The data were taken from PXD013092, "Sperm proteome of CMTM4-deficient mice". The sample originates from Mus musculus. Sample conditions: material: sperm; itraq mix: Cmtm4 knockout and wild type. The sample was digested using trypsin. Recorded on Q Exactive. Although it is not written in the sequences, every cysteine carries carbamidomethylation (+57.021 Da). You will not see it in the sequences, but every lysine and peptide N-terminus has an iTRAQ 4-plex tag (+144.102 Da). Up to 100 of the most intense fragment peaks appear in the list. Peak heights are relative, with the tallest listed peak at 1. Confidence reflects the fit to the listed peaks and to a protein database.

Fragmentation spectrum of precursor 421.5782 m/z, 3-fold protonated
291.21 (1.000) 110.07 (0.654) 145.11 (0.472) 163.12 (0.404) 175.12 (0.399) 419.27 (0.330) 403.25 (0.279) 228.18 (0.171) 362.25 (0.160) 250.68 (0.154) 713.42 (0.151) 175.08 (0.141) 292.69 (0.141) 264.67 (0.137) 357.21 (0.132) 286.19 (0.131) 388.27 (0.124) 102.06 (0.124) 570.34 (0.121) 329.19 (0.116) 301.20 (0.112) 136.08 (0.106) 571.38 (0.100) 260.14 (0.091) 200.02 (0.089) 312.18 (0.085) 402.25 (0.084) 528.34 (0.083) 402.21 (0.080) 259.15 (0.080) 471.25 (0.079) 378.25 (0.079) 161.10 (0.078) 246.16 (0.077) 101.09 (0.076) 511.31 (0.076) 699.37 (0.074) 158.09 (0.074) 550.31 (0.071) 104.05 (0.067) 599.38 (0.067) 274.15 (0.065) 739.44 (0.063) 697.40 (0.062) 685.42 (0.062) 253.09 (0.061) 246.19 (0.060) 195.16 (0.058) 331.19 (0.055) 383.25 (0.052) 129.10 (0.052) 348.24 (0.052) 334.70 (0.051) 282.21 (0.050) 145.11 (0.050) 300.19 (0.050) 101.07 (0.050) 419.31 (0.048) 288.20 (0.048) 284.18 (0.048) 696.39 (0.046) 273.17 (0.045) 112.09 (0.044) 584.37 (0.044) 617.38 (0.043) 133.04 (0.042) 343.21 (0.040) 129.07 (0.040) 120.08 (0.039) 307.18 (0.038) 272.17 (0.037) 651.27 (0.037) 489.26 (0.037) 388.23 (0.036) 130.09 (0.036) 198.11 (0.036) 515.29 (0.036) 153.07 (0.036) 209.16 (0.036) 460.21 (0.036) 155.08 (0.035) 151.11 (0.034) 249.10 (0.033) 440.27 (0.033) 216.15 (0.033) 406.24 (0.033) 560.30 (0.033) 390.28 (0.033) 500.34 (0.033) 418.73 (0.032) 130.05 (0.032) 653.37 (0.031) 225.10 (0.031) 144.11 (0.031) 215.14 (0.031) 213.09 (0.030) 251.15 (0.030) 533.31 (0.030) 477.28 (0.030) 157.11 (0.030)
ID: RVQANMGAK (99%)
Modified residues: only the fixed ones; Elemental formula: C47[13C]6H95N17[15N]2O14S; Mass error: -3.2 ppm; Matched intensity: 35%; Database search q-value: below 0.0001; Species: Mus musculus; Residues whose order the peaks leave open: V2-Q3
Peak annotations: 101.07 immonium Q | 104.05 immonium M | 112.09 immonium R-NH3 | 145.11 intact tag | 151.11 b1++ | 264.67 b3++ | 291.21 y1+ | 300.19 b4++ | 357.21 b5++ | 362.25 y2+ | 383.25 b2-NH3+ | 402.25 y3-NH3+ | 419.27 y3+ | 500.34 a3+ | 511.31 b3-NH3+ | 528.34 b3+ | 550.31 y4+ | 571.38 a4+ | 599.38 b4+ | 685.42 a5+ | 696.39 b5-NH3+ | 713.42 b5+